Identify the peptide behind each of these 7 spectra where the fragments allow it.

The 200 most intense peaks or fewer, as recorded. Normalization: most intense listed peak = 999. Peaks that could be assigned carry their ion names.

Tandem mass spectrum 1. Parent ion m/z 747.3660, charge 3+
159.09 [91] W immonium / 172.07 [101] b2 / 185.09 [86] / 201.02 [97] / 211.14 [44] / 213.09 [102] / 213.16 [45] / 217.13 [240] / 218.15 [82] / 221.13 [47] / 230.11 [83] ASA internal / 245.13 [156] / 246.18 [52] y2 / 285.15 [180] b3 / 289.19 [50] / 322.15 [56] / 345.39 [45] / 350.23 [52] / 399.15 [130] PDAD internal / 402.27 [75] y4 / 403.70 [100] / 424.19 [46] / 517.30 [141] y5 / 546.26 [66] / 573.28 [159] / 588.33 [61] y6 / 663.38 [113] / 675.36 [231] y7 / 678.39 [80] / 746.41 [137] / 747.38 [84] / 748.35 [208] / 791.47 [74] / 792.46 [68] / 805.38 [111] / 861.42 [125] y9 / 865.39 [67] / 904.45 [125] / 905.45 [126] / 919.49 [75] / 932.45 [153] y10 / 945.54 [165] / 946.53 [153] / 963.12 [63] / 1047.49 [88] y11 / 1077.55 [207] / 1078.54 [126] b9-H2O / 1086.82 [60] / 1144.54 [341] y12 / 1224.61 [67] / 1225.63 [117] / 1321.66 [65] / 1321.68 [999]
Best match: NGIWYLTFTPDADASAN(+0.98)GVVK
How sure: almost certain
Modifications: deamidation on N17
Elemental formula: C102H150N24O33
Share of listed intensity explained: 30%
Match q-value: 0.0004

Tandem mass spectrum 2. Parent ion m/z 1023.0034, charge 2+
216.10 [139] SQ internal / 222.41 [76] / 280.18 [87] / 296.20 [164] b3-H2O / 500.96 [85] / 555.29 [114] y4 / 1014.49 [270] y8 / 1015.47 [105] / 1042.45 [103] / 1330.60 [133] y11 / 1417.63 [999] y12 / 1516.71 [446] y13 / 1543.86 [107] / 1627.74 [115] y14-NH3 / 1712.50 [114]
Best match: VTISQVSGC(+57.02)VSSK(+27.99)EFNFK
How sure: less likely

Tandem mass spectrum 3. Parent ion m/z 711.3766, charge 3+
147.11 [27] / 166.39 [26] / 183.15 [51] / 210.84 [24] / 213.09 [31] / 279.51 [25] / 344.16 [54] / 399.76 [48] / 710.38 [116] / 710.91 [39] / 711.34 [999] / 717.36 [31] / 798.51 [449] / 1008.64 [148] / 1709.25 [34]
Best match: unidentified

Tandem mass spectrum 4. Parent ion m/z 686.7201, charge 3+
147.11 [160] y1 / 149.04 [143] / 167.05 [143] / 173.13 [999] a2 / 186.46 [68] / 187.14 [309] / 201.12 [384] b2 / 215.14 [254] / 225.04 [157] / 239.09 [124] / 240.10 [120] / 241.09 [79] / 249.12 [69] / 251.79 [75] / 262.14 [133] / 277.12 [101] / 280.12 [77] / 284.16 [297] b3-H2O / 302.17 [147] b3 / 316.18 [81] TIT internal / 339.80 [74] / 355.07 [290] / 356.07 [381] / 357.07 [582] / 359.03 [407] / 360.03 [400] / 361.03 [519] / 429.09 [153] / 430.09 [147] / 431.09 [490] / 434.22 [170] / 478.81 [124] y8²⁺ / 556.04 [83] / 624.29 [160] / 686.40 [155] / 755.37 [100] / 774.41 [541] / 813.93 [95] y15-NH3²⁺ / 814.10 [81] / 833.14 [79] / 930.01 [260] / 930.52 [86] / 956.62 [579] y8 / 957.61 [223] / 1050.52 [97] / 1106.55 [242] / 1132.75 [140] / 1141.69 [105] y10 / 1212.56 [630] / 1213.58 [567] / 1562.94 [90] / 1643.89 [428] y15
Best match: TVTITSNAEGQPTK(+57.02)VLTIK
How sure: less likely

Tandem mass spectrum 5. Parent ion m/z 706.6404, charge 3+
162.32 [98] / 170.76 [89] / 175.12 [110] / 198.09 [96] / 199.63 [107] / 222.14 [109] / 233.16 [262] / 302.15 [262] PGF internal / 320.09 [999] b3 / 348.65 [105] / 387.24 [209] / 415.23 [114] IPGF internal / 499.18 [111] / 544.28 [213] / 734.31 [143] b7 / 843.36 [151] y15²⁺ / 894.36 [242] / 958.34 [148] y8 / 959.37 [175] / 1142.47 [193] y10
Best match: DGM(+15.99)IPGFIEALDMM(+31.99)TDGEK
How sure: less likely
Could also be: DGM(+15.99)IPGFIEALDM(+31.99)MTDGEK (less likely)

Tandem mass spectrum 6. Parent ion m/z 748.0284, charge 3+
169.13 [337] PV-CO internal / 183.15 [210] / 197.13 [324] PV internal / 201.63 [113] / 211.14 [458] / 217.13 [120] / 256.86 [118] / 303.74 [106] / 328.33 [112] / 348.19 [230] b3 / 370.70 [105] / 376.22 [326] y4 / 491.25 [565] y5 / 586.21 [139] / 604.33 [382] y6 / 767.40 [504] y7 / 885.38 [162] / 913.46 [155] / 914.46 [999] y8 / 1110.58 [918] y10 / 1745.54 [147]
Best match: LAYYGSDNFTPVFYLN(+0.98)GATK
How sure: highly likely
Modifications: deamidation on N16
Elemental formula: C106H148N22O32
Share of listed intensity explained: 70%
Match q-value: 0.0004

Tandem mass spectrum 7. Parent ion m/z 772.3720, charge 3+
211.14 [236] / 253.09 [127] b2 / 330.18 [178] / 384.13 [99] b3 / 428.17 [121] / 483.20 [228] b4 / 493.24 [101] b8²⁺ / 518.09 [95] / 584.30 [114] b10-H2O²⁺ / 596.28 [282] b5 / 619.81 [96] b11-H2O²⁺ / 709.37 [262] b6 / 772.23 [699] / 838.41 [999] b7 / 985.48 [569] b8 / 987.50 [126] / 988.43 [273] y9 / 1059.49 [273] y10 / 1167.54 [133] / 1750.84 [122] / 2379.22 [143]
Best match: DHMVLLEFVTAAGITHGM(+15.99)DEL
How sure: highly likely
Modifications: oxidation on M18
Elemental formula: C101H159N25O33S2
Share of listed intensity explained: 65%
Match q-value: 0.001

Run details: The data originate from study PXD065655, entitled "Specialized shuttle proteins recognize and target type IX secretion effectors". The sample was sourced from Flavobacterium johnsoniae. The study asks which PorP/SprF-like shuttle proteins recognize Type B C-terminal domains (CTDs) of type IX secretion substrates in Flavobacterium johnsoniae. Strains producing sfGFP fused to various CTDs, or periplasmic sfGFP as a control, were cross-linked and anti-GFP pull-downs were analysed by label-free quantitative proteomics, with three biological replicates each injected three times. Digestion: trypsin. MS instrument: Q Exactive Plus. Where isotope peaks gave a fragment's charge, it was converted to its singly charged m/z.